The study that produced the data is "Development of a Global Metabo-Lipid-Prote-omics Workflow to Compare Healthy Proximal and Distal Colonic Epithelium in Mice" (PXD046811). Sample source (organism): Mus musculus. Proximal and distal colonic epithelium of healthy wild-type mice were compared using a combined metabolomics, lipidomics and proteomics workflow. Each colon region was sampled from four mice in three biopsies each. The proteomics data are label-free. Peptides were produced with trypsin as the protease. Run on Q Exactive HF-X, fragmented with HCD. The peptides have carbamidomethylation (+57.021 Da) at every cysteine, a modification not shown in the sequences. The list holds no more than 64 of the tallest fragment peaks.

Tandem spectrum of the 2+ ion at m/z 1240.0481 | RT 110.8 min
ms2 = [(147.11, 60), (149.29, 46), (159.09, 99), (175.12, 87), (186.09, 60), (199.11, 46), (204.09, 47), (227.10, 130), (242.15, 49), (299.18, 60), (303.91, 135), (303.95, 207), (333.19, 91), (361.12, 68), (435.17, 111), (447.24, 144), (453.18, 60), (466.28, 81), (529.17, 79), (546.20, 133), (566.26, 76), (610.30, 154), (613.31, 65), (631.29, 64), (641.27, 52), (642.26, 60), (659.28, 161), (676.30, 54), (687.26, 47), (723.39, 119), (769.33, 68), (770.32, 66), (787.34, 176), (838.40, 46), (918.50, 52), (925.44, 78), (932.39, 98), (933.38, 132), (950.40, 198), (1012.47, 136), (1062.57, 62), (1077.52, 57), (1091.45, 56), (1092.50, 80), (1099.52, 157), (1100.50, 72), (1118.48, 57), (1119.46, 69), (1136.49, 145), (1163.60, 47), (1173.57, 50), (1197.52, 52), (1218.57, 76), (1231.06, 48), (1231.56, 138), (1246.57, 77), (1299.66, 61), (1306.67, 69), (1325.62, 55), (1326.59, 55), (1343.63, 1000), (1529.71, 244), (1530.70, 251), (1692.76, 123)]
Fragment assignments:
* 147.11 = y1
* 333.19 = y2
* 447.24 = y3
* 610.30 = y4
* 723.39 = y5
* 838.40 = y6
* 925.44 = y7
* 1012.47 = y8
* 1099.52 = y9
* 1246.57 = y10
* 1343.63 = y11
* 1529.71 = y12
* 1692.76 = y13
* 361.12 = b4
* 546.20 = b6
* 659.28 = b7
* 787.34 = b8
* 950.40 = b9
* 1136.49 = b10
* 1325.62 = y11-H2O
* 1326.59 = y11-NH3
* 529.17 = b6-NH3
* 641.27 = b7-H2O
* 642.26 = b7-NH3
* 769.33 = b8-H2O
* 770.32 = b8-NH3
* 932.39 = b9-H2O
* 933.38 = b9-NH3
* 1118.48 = b10-H2O
* 1119.46 = b10-NH3
* 631.29 = a7
* 1231.06 = precursor-H2O++
* 1231.56 = precursor-NH3++
* 186.09 = int. GQ
* 242.15 = int. QL
* 159.09 = imm. W
* 1530.70 = y12 13C
Proposed peptides:
  MGGDGQLQYWPFSSSDLYNWK (90%)
Elemental formula: C114H155N27O34S; Error: -5.4 ppm; Bond coverage: 16 of 20; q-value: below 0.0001; Precursor neutral mass: 2478.082 Da; Order taken from the database: M1-D4, G5-Q6